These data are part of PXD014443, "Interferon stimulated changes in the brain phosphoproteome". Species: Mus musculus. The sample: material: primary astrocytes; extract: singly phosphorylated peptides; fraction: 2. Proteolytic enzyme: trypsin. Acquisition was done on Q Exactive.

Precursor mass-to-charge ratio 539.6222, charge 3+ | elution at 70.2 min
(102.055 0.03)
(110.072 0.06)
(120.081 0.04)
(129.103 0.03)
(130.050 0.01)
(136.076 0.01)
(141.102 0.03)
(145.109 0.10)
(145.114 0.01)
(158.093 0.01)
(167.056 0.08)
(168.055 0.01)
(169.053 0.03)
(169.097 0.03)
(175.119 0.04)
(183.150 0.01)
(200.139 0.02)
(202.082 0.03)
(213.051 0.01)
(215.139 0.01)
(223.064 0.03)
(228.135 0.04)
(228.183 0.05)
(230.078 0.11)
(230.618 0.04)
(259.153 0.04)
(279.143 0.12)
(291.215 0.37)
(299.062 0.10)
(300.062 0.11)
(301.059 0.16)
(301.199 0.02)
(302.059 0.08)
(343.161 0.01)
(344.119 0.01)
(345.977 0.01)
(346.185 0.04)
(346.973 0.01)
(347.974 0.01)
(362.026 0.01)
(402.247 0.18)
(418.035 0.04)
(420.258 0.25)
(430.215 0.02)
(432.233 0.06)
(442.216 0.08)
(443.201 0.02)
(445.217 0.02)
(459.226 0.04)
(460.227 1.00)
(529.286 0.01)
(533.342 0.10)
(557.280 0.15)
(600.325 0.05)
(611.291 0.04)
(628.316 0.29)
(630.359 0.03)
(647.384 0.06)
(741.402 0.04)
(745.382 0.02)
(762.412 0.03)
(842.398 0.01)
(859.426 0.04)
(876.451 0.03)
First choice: [+144.1021]-NSNPALNDNLEK[+144.1021]
How sure: 99%
Mods: an iTRAQ 4-plex tag on the N-terminus and an iTRAQ 4-plex tag on K12
Elemental formula: C62[13C]6H113N19[15N]2O24
Precursor error: +2.4 ppm
Share of listed intensity explained: 73%
Source protein: Chloride intracellular channel protein 1 (Clic1, Q9Z1Q5)
Taxon: Mus musculus
Neutral mass: 1615.845 Da
Marked peaks: 102.055 (imm E), 141.102 (internal PA-CO), 145.109 (tag ion), 169.097 (internal PA), 200.139 (internal LN-CO), 202.082 (internal SN), 228.135 (internal LN), 230.078 (internal ND), 259.153 (b1), 291.215 (y1), 343.161 (internal LND), 344.119 (internal NDN), 346.185 (b2), 402.247 (y2-H2O), 420.258 (y2), 430.215 (y6-NH3^2), 432.233 (a3), 442.216 (b3-H2O), 443.201 (b3-NH3), 460.227 (b3), 529.286 (a4), 533.342 (y3), 557.280 (b4), 600.325 (a5), 611.291 (b5-NH3), 628.316 (b5), 630.359 (y4-NH3), 647.384 (y4), 741.402 (b6), 745.382 (y5-NH3), 762.412 (y5), 859.426 (y6-NH3), 876.451 (y6)